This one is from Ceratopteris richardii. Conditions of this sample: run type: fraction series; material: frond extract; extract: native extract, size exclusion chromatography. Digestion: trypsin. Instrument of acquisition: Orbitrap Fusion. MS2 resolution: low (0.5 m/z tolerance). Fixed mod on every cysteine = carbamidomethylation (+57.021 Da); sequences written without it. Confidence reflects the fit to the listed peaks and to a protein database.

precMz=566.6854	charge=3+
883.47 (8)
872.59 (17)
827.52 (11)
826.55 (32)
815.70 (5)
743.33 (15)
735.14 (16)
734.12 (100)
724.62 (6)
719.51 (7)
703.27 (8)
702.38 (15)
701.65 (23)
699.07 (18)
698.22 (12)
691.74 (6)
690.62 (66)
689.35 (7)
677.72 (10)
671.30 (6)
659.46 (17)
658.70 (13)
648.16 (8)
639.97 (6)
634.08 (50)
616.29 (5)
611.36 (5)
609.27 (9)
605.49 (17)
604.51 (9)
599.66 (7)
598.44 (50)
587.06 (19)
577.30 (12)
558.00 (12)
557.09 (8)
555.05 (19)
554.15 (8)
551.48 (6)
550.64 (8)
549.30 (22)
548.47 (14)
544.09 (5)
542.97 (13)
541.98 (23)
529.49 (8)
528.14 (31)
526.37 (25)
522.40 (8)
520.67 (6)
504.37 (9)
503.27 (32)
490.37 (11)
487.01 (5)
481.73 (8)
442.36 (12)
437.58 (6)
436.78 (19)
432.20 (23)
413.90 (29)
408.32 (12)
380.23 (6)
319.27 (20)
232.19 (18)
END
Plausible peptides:
* AHIPVLALGPLLALSGR 0.99
Chemical formula: C79H136N22O19; Calculated monoisotopic mass: 1697.0352 Da; Organism: Ceratopteris richardii; Order not fixed by the main ion series: A1-A7, P10-L11, G16-R17
Marked peaks: 232.19 y2 | 319.27 y3 | 408.32 b8 2+ | 413.90 y8 2+ | 432.20 y4 | 436.78 b9 2+ | 442.36 y9 2+ | 503.27 y5 | 504.37 y5 isotope | 541.98 b11 2+ | 598.44 b12 2+ | 616.29 y6 | 634.08 b13 2+ | 690.62 b14 2+ | 702.38 b7 | 703.27 b7 isotope | 734.12 b15 2+ | 815.70 b8 | 826.55 y8 | 827.52 y8 isotope | 872.59 b9 | 883.47 y9